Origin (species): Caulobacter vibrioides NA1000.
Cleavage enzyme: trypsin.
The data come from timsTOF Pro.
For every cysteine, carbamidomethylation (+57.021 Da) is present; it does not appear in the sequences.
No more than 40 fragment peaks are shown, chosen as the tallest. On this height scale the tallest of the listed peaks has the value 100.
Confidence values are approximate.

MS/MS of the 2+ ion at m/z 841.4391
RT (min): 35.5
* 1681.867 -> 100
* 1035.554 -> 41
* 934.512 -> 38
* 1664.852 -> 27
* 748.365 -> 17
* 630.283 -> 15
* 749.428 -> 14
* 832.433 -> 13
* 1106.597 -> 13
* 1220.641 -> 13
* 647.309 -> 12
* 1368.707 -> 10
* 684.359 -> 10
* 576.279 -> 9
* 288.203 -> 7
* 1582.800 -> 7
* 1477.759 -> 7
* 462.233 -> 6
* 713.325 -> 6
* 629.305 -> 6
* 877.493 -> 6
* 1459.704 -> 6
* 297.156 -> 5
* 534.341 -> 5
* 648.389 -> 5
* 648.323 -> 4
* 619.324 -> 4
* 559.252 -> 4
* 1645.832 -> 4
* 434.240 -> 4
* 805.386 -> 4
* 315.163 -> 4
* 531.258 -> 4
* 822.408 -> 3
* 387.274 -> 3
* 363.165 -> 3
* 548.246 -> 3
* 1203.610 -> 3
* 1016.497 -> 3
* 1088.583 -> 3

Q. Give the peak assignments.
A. {"288.203": "y2", "387.274": "y3", "534.341": "y4", "648.389": "y5", "749.428": "y6", "877.493": "y7", "934.512": "y8", "1035.554": "y9", "1106.597": "y10", "1220.641": "y11", "684.359": "y12^2+", "1582.800": "y14", "315.163": "b3", "462.233": "b4", "576.279": "b5", "647.309": "b6", "748.365": "b7", "805.386": "b8", "1088.583": "y10-H2O", "1203.610": "y11-NH3", "1477.759": "y13-H2O", "297.156": "b3-H2O", "559.252": "b5-NH3", "629.305": "b6-H2O", "630.283": "b6-NH3", "434.240": "a4", "619.324": "a6", "832.433": "p-H2O^2+", "1681.867": "p", "363.165": "internal SQF"}

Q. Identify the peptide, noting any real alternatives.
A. VSQFNATGQTNFVIR
Estimated probability: 0.99

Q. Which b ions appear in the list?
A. b3, b4, b5, b6, b7 and b8.